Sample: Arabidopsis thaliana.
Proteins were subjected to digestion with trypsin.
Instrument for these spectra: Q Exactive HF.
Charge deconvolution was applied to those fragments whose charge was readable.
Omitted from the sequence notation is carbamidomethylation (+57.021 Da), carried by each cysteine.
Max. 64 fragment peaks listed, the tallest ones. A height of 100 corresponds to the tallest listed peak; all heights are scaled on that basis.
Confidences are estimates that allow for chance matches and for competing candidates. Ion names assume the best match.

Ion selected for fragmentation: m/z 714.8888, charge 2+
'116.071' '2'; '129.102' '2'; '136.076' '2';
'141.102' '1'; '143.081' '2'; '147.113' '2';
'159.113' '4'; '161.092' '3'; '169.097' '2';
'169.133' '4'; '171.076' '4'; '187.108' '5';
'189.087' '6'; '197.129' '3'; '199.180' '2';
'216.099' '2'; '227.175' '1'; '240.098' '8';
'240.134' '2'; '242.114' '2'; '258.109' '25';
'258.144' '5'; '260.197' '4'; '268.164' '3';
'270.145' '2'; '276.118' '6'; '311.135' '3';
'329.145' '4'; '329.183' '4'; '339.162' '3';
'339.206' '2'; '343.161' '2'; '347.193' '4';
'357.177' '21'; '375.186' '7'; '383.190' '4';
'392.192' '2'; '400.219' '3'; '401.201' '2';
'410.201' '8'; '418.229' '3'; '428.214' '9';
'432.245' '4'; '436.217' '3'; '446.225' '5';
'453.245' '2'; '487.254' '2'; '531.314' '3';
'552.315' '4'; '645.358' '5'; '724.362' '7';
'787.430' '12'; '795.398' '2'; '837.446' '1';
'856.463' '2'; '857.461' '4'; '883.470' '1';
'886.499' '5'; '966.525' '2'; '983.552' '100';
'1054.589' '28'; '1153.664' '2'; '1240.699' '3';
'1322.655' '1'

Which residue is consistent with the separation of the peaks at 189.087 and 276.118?
It works out to 87.031, which fits serine (S) (residue mass 87.032).

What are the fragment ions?
ion	m/z
y1-H2O+	129.102
internal AP-CO	141.102
internal AA	143.081
y1+	147.113
internal SV-CO	159.113
a2+	161.092
internal AP	169.097
internal PV-CO	169.133
b2-H2O+	171.076
internal SV	187.108
b2+	189.087
internal PV	197.129
internal SVA-H2O	240.134
b3-H2O+	258.109
internal SVA	258.144
y2+	260.197
internal VAP	268.164
b3+	276.118
a4+	347.193
b4-H2O+	357.177
b4+	375.186
a5+	418.229
b5-H2O+	428.214
y4+	432.245
b5+	446.225
internal PVAAN	453.245
y5+	531.314
internal PVAANV	552.315
y6+	645.358
y8+	787.430
y9+	886.499
y10-NH3+	966.525
y10+	983.552
y11+	1054.589
y12+	1153.664
y13+	1240.699

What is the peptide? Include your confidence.
STSVAPVAANVGDLK
Probability correct: 99%
Runners-up: none found

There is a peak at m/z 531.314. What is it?
The identity of the m/z 531.314 peak is y5+: the last 5 residues (VGDLK), charge 1+.

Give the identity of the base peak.
For m/z 983.552, the assignment is y10+: the last 10 residues (PVAANVGDLK), charge 1+.